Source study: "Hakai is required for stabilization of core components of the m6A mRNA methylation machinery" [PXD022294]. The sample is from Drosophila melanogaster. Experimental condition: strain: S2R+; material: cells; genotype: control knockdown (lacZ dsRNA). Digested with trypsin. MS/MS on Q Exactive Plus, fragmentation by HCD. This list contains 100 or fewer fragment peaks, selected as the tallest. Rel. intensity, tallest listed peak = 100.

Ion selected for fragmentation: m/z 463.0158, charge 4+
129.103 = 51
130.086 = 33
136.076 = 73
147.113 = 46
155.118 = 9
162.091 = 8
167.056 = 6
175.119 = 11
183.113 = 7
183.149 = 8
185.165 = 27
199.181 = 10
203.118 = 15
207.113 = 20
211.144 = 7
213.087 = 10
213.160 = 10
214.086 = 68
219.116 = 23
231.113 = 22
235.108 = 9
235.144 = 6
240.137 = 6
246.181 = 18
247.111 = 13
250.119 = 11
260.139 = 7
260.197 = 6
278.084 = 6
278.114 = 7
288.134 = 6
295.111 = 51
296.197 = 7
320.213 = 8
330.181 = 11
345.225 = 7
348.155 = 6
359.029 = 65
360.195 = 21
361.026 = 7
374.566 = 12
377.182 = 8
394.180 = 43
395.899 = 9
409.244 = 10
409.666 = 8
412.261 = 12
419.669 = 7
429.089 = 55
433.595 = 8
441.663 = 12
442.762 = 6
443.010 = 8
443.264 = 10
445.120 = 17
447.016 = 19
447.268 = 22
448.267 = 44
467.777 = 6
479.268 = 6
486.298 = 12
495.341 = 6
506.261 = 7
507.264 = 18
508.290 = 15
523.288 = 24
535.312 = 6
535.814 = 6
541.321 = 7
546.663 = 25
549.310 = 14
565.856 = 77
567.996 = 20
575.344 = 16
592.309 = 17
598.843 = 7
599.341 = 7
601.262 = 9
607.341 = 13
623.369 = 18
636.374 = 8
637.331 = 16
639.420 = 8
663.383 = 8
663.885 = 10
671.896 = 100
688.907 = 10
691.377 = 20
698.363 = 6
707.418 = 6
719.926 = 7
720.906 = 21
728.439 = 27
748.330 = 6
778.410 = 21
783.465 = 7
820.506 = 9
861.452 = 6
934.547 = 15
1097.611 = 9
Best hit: FM[Oxidation]VLPDKRPIINYVK
ID confidence: very high
Mods: oxidation on M2; Formula: C87H141N21O21S; Monoisotopic mass: 1848.0332 Da; Mass error: +0.5 ppm; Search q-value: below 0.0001; Measured neutral mass: 1848.034 Da; Residues the ladder does not order: K7-I10
Assignments: 147.113 y1 | 246.181 y2 | 409.244 y3 | 523.288 y4 | 636.374 y5 | 565.856 y9++ | 623.369 y10++ | 671.896 y11++ | 448.267 y11+++ | 728.439 y12++ | 567.996 y14+++ | 295.111 b2 | 394.180 b3 | 507.264 b4 | 607.341 b10++ | 663.885 b11++ | 720.906 b12++ | 129.103 y1-H2O | 130.086 y1-NH3 | 506.261 y4-NH3 | 663.383 y11-NH3++ | 719.926 y12-NH3++ | 231.113 b2-CH4SO | 330.181 b3-CH4SO | 443.264 b4-CH4SO | 479.268 a4 | 447.016 parent-CH4SO++++ | 360.195 int(M[Oxidation]VL) | 377.182 int(NYV) | 495.341 int(KRPI) | 707.418 int(PDKRPI) | 136.076 imm(Y) | 447.268 parent-CH4SO++++ M+1